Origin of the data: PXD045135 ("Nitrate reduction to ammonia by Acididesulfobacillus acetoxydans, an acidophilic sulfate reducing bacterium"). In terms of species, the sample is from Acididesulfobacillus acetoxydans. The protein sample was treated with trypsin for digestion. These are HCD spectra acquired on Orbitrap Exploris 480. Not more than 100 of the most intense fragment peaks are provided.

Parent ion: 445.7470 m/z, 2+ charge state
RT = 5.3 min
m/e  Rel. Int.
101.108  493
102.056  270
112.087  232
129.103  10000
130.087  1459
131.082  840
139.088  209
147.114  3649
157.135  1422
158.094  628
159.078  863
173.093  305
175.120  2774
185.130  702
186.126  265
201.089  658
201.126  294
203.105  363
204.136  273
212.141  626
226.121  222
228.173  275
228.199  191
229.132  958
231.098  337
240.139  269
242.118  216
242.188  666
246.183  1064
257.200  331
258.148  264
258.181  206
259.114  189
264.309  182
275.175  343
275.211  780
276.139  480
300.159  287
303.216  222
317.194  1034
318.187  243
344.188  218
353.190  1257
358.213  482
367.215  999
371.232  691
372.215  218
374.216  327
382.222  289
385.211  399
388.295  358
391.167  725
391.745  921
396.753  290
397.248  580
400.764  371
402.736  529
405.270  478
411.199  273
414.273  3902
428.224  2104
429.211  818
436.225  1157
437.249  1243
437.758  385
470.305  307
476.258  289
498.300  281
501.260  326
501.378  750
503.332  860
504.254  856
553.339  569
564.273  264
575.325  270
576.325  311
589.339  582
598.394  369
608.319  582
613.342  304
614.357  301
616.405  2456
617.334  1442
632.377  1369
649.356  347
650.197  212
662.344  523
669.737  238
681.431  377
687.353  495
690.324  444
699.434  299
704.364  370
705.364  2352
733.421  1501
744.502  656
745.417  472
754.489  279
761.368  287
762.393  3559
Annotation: 101.11: a1; 112.09: imm. R-NH3; 158.09: y1-NH3; 175.12: y1; 186.13: b2; 229.13: y2-NH3; 353.19: y6²⁺; 374.22: y3; 429.21: b4-NH3; 608.32: y5; 762.39: y7
Plausible peptides: {"KGPYAQAR": "high"}
Calculated mass: 889.4770 Da
Share of listed intensity explained: 15%
Backbone bonds with an ion: 5 of 7
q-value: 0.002
Protein match: Small ribosomal subunit protein uS19 (rpsS, A0A8S0Y1Z7)
Protein positions: 7-14
Taxon: Acididesulfobacillus acetoxydans
Residues the ladder does not order: Y4-A5, Q6-A7